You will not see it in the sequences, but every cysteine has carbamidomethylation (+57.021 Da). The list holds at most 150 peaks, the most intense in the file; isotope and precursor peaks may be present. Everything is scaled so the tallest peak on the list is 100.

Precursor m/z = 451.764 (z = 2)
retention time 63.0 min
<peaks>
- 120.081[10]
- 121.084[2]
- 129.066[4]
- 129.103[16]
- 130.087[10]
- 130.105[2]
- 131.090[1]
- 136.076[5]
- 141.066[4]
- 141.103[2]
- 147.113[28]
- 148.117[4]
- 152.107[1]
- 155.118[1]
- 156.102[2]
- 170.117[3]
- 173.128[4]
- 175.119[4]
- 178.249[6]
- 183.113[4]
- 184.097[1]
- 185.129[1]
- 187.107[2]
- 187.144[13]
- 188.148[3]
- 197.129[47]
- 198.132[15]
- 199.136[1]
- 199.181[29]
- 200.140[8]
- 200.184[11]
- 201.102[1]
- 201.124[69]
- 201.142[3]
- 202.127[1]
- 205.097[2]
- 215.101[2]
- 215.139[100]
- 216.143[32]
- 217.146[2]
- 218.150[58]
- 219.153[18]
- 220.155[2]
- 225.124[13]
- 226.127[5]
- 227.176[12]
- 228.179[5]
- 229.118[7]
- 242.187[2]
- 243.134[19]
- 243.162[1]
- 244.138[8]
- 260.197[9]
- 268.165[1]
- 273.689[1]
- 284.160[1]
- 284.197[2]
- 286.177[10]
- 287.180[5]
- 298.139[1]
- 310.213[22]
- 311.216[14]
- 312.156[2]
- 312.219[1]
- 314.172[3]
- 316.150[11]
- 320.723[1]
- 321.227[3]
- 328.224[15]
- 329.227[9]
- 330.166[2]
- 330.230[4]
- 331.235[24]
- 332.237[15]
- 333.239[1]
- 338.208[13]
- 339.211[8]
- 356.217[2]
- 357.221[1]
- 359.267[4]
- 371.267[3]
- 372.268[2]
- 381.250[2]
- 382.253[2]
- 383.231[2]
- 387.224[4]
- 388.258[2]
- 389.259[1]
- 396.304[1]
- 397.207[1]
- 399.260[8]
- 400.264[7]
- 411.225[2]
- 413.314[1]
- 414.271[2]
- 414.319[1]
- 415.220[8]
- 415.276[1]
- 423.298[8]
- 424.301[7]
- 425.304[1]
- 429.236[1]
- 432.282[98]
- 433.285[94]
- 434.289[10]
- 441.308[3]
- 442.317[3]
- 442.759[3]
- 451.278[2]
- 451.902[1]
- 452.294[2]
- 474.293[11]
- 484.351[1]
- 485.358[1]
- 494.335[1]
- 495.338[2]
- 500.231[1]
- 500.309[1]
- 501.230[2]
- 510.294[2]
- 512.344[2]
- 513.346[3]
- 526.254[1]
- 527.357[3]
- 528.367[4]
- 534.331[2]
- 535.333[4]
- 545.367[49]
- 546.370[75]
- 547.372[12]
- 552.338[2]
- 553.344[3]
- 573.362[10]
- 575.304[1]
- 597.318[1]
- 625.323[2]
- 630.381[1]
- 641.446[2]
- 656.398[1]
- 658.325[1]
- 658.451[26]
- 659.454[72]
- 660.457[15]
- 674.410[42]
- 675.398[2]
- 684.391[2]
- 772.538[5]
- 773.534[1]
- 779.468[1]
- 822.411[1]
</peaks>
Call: DLTVDVLK
Probability correct: 99%
Modifications: none | Calculated mass: 901.5120 Da | Share of listed intensity explained: 16% | Backbone bonds with an ion: 6 of 7 | Protein's organism: Moorella thermoacetica
Marked peaks:
147.113,y1
260.197,y2
359.267,y3
474.293,y4
573.362,y5
674.410,y6
229.118,b2
330.166,b3
429.236,b4
129.103,y1-H2O
130.087,y1-NH3
242.187,y2-H2O
656.398,y6-H2O
312.156,b3-H2O
411.225,b4-H2O
526.254,b5-H2O
625.323,b6-H2O
201.124,a2
442.759,prec-H2O 2+
130.105,y1-H2O 13C
131.090,y1-NH3 13C
148.117,y1 13C
202.127,a2 13C
Apparently also in the isolation window: ELLITLAK [z=2] - y2 218.150, b2 243.134, y3 331.235, b3 356.217, y4 432.282, y5 545.367, y6 658.451

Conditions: The sample comes from Moorella thermoacetica ATCC 39073. Experimental condition: strain: ATCC 39073. Protein cleavage by trypsin. How were the spectra acquired? On Orbitrap Fusion Lumos, using HCD.